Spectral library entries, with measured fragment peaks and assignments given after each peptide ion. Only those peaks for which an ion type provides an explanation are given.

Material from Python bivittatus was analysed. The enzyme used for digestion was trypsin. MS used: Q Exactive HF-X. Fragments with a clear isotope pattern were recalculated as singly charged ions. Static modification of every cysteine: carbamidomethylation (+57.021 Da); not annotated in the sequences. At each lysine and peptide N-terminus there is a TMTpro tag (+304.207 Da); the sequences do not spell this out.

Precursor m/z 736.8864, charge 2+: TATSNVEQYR
> (112.0873, 13) <imm(R-NH3)>
> (136.0757, 23) <imm(Y)>
> (158.0923, 29) <y1-NH3>
> (175.1189, 99) <y1>
> (305.2145, 32) <whole tag>
> (321.1556, 33) <y2-NH3>
> (338.1822, 19) <y2>
> (406.2619, 52) <b1>
> (449.2146, 13) <y3-NH3>
> (466.2409, 100) <y3>
> (477.2990, 31) <b2>
> (578.3464, 30) <b3>
> (595.2842, 14) <y4>
> (665.3785, 20) <b4>
> (779.4212, 81) <b5>
> (791.3679, 17) <y6-NH3>
> (850.4959, 14) <a6>
> (878.4904, 57) <b6>
> (895.4271, 30) <y7>
> (996.4726, 41) <y8>
> (1007.5340, 63) <b7>
> (1067.5114, 85) <y9>
> (1135.5900, 32) <b8>
Est. probability: 0.99

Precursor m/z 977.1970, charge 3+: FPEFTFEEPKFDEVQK
> (120.0811, 16) <imm(F)>
> (305.2144, 25) <whole tag>
> (374.1710, 3) <PEF internal>
> (424.2884, 21) <a1>
> (451.3196, 40) <y1>
> (452.2831, 62) <b1>
> (562.3521, 3) <y2-NH3>
> (579.3791, 10) <y2>
> (678.3777, 10) <b3>
> (678.4482, 5) <y3>
> (751.4160, 2) <y13^3>
> (792.4562, 4) <PKFD internal>
> (807.4894, 14) <y4>
> (825.4473, 6) <b4>
> (908.4819, 8) <b5-H2O>
> (921.4997, 3) <PKFDE internal>
> (922.5124, 10) <y5>
> (926.4930, 5) <b5>
> (1020.5707, 4) <PKFDEV internal>
> (1069.5831, 7) <y6>
> (1073.5601, 3) <b6>
> (1202.6028, 11) <b7>
> (1331.6458, 14) <b8>
> (1598.9403, 45) <y8>
> (1709.9695, 3) <y9-H2O>
> (1727.9779, 5) <y9>
> (1861.0009, 4) <b10>
> (2351.1985, 3) <b14>
> (2460.2815, 4) <y15-H2O>
> (2478.3064, 26) <y15>
> (2929.5864, 100) <p>
Est. probability: 0.99